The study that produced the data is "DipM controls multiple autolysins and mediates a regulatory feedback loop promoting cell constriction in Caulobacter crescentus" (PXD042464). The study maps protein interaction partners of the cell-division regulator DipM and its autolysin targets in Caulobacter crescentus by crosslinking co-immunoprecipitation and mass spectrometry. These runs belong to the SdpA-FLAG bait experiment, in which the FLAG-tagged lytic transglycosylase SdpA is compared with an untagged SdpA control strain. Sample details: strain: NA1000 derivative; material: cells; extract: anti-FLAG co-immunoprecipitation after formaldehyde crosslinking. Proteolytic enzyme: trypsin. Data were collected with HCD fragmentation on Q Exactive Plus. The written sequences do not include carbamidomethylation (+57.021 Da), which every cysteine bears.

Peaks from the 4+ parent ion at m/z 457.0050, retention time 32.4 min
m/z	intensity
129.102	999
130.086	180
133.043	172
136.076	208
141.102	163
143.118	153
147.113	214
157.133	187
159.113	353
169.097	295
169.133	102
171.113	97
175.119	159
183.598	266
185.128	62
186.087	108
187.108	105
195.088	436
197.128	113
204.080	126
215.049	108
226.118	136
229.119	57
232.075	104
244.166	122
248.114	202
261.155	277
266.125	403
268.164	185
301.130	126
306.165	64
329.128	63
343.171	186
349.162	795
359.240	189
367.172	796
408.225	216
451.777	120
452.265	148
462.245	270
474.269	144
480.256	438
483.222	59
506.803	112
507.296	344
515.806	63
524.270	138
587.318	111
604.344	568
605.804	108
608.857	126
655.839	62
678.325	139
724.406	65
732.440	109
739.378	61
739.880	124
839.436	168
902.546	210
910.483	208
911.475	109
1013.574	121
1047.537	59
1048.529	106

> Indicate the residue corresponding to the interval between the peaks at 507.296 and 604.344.
Delta = 97.048; match: proline (P) (residue mass 97.053).

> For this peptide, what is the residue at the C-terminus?
Residue: lysine (K).

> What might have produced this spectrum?
HGATIESVQGLKPVFNK
Confidence: firm, 99%

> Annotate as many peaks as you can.
147.113 is y1; 261.155 is y2; 408.225 is y3; 507.296 is y4; 604.344 is y5; 732.440 is y6; 902.546 is y8; 451.777 is y8²⁺; 515.806 is y9²⁺; 608.857 is y11²⁺; 195.088 is b2; 266.125 is b3; 367.172 is b4; 480.256 is b5; 129.102 is y1-H2O; 130.086 is y1-NH3; 587.318 is y5-NH3; 1013.574 is y9-NH3; 248.114 is b3-H2O; 349.162 is b4-H2O; 462.245 is b5-H2O; 678.325 is b7-H2O; 452.265 is a5; 143.118 is int GL-CO; 159.113 is int SV-CO; 169.097 is int SV-H2O; 169.133 is int PV-CO; 171.113 is int GL; 186.087 is int QG; 187.108 is int SV; 197.128 is int PV
Another precursor seems to contribute: IACPAVYHADLHDLAR, charge 4, m/z 456.23; its peaks: 175.119 is y1; 185.128 is b2; 359.240 is y3; 474.269 is y4; 724.406 is y6; 839.436 is y7; 1047.537 is y9